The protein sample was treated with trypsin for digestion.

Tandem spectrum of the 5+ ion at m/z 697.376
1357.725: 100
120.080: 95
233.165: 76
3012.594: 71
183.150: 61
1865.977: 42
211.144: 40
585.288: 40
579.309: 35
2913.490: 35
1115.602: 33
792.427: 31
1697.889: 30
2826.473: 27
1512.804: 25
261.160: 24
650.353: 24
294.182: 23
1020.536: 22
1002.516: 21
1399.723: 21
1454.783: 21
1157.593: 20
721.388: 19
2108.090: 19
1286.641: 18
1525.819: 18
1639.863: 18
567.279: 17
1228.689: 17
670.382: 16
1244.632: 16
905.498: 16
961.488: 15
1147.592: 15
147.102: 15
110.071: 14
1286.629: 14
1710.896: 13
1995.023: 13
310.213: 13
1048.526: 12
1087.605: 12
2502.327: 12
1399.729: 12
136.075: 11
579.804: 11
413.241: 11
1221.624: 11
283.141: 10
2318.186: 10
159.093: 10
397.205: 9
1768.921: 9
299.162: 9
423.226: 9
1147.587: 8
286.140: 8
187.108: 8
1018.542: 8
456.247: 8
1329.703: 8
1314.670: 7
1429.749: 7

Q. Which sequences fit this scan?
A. FLPIVSPFHSHLLEPANALIEHDLAAAGVEFK
Match confidence: near certain
Competing matches: none

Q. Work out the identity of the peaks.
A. {"y2": 294.182, "y3": 423.226, "y5": 579.309, "y6": 650.353, "y7": 721.388, "y8": 792.427, "y10": 1020.536, "y11": 1157.593, "y12": 1286.641, "y13": 1399.723, "y14": 1512.804, "y16": 1697.889, "y17": 1768.921, "y18": 1865.977, "y19": 1995.023, "y20": 2108.090, "y26": 2826.473, "y27": 2913.490, "b2": 261.160, "y10-H2O": 1002.516, "a2": 233.165, "LP-CO internal": 183.150, "VS internal": 187.108, "LP internal": 211.144, "PAN internal": 283.141, "GVE internal": 286.140, "PIV internal": 310.213, "immonium H": 110.071, "immonium F": 120.080}

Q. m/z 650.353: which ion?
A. m/z: 650.353 | Ion: y6 | Description: the last 6 residues (AGVEFK), charge 1+

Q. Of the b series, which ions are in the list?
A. b2.

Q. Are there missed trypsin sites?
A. Zero missed sites.

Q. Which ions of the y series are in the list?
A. y2, y3, y5, y6, y7, y8, y10, y11, y12, y13, y14, y16, y17, y18, y19, y20, y26 and y27.